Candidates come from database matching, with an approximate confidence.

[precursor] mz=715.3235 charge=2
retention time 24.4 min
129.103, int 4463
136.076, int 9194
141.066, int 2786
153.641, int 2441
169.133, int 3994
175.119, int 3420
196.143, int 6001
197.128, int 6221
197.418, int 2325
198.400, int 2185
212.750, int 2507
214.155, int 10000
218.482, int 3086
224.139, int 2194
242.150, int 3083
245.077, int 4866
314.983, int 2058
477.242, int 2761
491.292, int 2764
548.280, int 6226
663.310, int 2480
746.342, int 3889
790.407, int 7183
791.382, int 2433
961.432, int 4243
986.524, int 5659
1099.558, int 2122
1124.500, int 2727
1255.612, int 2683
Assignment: QLYSQM[Oxidation]DASNTR, good
PTMs: oxidation on M6 | Chemical formula: C57H92N18O23S | Precursor mass error: +1.5 ppm | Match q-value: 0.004 | Observed mass: 1428.632 Da | Residues the ladder does not order: Q1-L2, Y3-M6, S9-T11
Explained peaks: 136.076 -> Y immonium; 175.119 -> y1; 214.155 -> a2; 224.139 -> b2-H2O; 242.150 -> b2; 477.242 -> y4; 548.280 -> y5; 663.310 -> y6; 746.342 -> y7-CH4SO; 961.432 -> y9-CH4SO; 1124.500 -> y10-CH4SO

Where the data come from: Sample conditions: material: conidial surface peptides (trypsin shaving); medium: potato dextrose agar. Proteins were subjected to digestion with trypsin. Recorded on Q Exactive HF.